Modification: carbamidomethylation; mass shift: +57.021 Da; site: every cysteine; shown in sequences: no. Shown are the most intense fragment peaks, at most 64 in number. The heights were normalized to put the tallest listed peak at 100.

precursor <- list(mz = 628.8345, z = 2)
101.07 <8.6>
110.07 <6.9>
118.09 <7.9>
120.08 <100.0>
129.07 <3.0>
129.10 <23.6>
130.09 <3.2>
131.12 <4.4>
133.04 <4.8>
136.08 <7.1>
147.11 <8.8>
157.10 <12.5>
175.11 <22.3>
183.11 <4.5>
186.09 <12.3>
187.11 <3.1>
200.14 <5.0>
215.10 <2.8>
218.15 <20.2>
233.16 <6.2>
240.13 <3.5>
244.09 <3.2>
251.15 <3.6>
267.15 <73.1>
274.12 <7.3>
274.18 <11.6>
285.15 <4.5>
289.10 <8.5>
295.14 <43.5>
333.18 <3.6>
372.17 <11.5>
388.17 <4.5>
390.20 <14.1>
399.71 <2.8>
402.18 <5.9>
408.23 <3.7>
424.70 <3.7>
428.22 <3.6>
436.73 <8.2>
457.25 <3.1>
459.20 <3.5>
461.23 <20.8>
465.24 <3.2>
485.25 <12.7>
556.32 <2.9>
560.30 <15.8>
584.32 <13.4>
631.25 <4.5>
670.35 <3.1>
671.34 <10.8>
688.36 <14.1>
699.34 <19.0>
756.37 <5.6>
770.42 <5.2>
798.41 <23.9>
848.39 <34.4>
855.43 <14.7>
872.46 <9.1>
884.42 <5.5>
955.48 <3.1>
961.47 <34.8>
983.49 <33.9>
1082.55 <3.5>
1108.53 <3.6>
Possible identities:
1) YAHLVDVGQVGV, 99%
Molecular formula: C57H89N15O17
Precursor neutral mass: 1255.654 Da
Residues the ladder does not order: Y1-H3
Explained peaks: 101.07 -> imm(Q); 110.07 -> imm(H); 118.09 -> y1; 136.08 -> imm(Y); 157.10 -> y2-H2O; 175.11 -> y2; 274.18 -> y3; 285.15 -> int VGQ; 372.17 -> b3; 399.71 -> b7 2+; 428.22 -> b8 2+; 457.25 -> a4; 465.24 -> int HLVD; 485.25 -> b4; 556.32 -> a5; 584.32 -> b5; 699.34 -> b6; 770.42 -> a7; 798.41 -> b7; 855.43 -> b8; 983.49 -> b9; 1082.55 -> b10

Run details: The sample originates from Homo sapiens. Recorded for this sample: material: brain; extract: sarkosyl-insoluble fraction; method: label-free LC-MS/MS, Q Exactive Plus. The protease used was trypsin. The peptide ions were fragmented by HCD.